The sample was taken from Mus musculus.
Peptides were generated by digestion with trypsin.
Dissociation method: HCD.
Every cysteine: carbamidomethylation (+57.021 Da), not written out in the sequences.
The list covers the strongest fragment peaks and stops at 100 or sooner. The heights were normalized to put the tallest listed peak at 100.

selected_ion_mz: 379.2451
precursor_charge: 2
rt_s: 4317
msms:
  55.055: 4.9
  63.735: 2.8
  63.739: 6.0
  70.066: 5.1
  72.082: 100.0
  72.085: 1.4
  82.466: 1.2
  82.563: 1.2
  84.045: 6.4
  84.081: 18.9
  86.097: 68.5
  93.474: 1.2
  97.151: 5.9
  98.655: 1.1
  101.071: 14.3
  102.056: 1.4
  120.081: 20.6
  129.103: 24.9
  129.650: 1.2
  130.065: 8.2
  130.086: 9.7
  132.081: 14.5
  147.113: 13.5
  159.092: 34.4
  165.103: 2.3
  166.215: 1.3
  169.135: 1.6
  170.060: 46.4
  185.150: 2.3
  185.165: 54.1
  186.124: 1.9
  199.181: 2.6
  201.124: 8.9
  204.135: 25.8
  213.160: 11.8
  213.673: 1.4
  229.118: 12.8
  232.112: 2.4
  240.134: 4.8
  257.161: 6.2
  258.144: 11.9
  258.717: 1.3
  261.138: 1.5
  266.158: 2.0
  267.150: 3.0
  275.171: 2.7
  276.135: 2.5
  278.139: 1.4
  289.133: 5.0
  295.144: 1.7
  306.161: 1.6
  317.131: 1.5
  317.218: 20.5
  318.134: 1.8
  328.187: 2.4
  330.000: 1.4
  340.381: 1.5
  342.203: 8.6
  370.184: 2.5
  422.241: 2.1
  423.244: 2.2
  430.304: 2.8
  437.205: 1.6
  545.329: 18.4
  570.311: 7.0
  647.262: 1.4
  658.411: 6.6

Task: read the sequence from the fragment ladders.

From precursor m/z 379.2451 and charge 2+, the neutral mass comes to 756.476 Da.

Reading from the C-terminal end, the y series starts at water plus a proton (19.018):
y1 147.113: +128.095 = K
y2 204.135: +57.022 = G
y3 317.218: +113.083 = L/I
y4 430.304: +113.086 = L/I
y5 545.329: +115.025 = D
y6 658.411: +113.082 = L/I
From the last y ion up to MH+: 99.07 = V

Beginning at a proton (1.007), read the b ions from the N-terminus:
b2 213.160: +212.153 = a mass that would fit L/I + V
b3 328.187: +115.027 = D

Peptide matched to the spectrum: VLDILGK, computed mass 756.475 Da. Caveat: nothing in these steps tells L from I.

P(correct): 99%
Fragment assignments: y1 +K 147.113 | y2 +G 204.135 | y3 +L 317.218 | y4 +I 430.304 | y5 +D 545.329 | y6 +L 658.411 | b2 +VL 213.160 | b3 +D 328.187 | y1-H2O 129.103 | y1-NH3 130.086 | y2-H2O 186.124 | a2 185.165 | internal LD-CO 201.124 | internal LD 229.118 | internal LDI 342.203 | Imm-V 72.082 | Imm-K-NH3 84.081 | Imm-L/I 86.097